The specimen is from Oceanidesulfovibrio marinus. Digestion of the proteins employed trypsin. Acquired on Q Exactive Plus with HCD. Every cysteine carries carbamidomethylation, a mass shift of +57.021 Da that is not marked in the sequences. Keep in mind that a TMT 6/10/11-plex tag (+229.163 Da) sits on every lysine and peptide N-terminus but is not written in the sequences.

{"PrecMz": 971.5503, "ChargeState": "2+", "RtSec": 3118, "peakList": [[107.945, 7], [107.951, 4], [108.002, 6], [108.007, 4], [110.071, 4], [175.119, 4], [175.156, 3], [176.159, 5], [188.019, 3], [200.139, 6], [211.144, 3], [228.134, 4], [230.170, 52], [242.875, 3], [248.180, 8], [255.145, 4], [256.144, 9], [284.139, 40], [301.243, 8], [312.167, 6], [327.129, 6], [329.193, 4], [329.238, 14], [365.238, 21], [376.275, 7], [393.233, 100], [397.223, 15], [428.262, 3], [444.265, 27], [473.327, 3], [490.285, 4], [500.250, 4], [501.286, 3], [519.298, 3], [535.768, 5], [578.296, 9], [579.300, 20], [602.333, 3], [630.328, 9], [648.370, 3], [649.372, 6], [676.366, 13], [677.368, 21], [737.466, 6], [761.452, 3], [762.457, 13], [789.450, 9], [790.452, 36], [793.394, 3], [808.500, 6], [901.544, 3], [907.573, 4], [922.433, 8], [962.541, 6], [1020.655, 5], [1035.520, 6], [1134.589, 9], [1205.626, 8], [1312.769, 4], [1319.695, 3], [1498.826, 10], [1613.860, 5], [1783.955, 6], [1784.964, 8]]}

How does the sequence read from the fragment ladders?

The neutral mass calculated from the precursor m/z 971.5503 and charge 2+ is 1941.086 Da.

For the y series, read from the C-terminus and start from water plus a proton (19.018):
y1 175.119: +156.101 = R
y3 329.193: +154.074 = a mass that would fit G + P
y4 428.262: +99.069 = V
y? 737.466: +309.204 = an unresolved gap
y? 808.500: +71.034 = A
y? 907.573: +99.073 = V
y? 1020.655: +113.082 = L/I
y? 1312.769: +292.114 = a mass that would fit E + Y
y? 1498.826: +186.057 = a mass that would fit A + D, or E + G
y? 1613.860: +115.034 = D
What is left from the last y ion to MH+: 328.23 = V with the terminal +229.16

For the b series, read from the N-terminus and start from a proton (1.007):
b1 329.238: +328.231 = V with the terminal +229.16
b2 444.265: +115.027 = D
b3 501.286: +57.021 = G
b4 630.328: +129.042 = E
b5 793.394: +163.066 = Y
b6 922.433: +129.039 = E
b7 1035.520: +113.087 = L/I
b8 1134.589: +99.069 = V
b9 1205.626: +71.037 = A

These singly charged ions give only part of the sequence: VDGEYELVA(309.204 Da)V(154.074 Da)R. L = Leu or Ile.

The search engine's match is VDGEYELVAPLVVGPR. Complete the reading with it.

309.204 Da is PLV, whose residues add up to 309.205.
154.074 Da is GP, whose residues add up to 154.074.
Calculated mass 1941.077 Da; observed 1941.086 Da.

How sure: high, 99%
Peak annotations:
| m/z | ion |
|---|---|
| 230.170 | whole tag |
| 444.265 | b2 |
| 329.238 | b1 |
| 1498.826 | y14 |
| 630.328 | b4 |
| 1134.589 | b8 |
| 1205.626 | b9 |
| 301.243 | a1 |
| 922.433 | b6 |
| 808.500 | y8 |
| 312.167 | y3-NH3 |
| 737.466 | y7 |
| 962.541 | p-H2O²⁺ |
| 1035.520 | b7 |
| 1613.860 | y15 |
| 1020.655 | y10 |
| 329.193 | y3 |
| 907.573 | y9 |
| 1312.769 | y12 |
| 175.119 | y1 |
| 255.145 | y2-NH3 |
| 793.394 | b5 |
| 602.333 | a4 |
| 428.262 | y4 |
| 648.370 | y12-NH3²⁺ |
| 501.286 | b3 |